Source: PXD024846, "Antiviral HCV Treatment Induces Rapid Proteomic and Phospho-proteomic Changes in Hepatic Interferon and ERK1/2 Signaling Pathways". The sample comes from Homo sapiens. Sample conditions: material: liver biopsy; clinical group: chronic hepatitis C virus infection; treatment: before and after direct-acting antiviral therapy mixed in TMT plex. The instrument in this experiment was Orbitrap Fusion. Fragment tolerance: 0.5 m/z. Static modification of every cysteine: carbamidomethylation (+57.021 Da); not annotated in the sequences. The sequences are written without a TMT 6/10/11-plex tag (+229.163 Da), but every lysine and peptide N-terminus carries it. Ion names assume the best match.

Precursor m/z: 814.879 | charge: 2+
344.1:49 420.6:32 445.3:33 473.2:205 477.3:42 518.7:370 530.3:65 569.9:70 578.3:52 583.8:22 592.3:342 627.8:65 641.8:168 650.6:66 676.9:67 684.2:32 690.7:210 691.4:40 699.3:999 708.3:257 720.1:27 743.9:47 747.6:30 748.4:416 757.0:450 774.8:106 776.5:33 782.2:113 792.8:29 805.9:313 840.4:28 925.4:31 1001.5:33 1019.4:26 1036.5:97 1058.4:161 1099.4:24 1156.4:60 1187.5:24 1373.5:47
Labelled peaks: y9 at 1099.4; y10 at 1156.4; b1 at 344.1; b2 at 473.2; b3 at 530.3; b5 at 684.2; b6 at 840.4; b6++ at 420.6; b10++ at 690.7; b11++ at 748.4; y5-H3PO4 at 578.3; y6-H3PO4 at 691.4; y9-H3PO4 at 1001.5; y10-H3PO4 at 1058.4; y10-H2O++ at 569.9; y11-H3PO4 at 1187.5; b8-H3PO4 at 1036.5; b8-H3PO4++ at 518.7; b9-H3PO4++ at 592.3; b10-H3PO4++ at 641.8; b11-H3PO4++ at 699.3; a2 at 445.3; a7 at 925.4; prec-H2O++ at 805.9
Best candidate: NEGPGRLT[Phospho]FVDD
Certainty: almost certain, 99%
Also possible: -
PTMs: phosphorylation on T8; Monoisotopic mass: 1627.7446 Da; Matched intensity: 73%; Species: Homo sapiens; Measured neutral mass: 1627.743 Da; Residues whose order the peaks leave open: P4-G5, L7-V10